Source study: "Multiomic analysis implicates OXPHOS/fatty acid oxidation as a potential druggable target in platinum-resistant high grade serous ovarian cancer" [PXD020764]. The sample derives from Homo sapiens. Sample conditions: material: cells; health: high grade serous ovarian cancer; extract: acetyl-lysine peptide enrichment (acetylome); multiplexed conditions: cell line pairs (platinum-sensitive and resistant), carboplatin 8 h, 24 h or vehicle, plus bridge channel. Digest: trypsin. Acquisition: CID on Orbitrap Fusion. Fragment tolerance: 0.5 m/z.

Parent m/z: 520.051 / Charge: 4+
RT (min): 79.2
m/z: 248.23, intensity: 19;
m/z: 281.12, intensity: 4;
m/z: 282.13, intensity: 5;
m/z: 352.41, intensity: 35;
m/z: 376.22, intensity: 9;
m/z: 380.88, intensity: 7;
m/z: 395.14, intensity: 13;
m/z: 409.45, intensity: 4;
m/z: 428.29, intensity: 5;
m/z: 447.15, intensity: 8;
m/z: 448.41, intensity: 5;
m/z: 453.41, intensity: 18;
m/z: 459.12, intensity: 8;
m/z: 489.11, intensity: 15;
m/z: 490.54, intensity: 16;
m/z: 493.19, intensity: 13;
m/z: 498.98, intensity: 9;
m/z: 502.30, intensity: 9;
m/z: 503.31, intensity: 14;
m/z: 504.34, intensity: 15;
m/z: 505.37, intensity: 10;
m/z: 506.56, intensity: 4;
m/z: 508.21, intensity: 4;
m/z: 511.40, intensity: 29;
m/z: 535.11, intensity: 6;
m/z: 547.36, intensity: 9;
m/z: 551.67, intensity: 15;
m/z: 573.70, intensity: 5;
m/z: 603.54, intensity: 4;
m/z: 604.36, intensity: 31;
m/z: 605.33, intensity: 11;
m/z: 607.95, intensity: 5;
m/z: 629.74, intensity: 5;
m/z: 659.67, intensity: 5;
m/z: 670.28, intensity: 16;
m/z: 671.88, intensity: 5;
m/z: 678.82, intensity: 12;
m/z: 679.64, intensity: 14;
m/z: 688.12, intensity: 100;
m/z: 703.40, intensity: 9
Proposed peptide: [TMT6plex]-INFVGGNK[Acetyl]LQSTGNK[TMT6plex]
Probability correct: 99%
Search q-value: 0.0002 | Protein: Zinc finger RNA-binding protein (ZFR, Q96KR1) | Location: 502-516 | Species: Homo sapiens | Residues whose order the peaks leave open: I1-F3, G5-K8, S11-T12, G13-N14
Fragment annotation: 688.12: y11(2+); 352.41: b4(2+); 604.36: b3; 489.11: y7(2+); 605.33: b3+i; 376.22: y1; 547.36: y3; 703.40: b4; 459.12: y11(3+); 671.88: b10(2+); 607.95: b9(2+)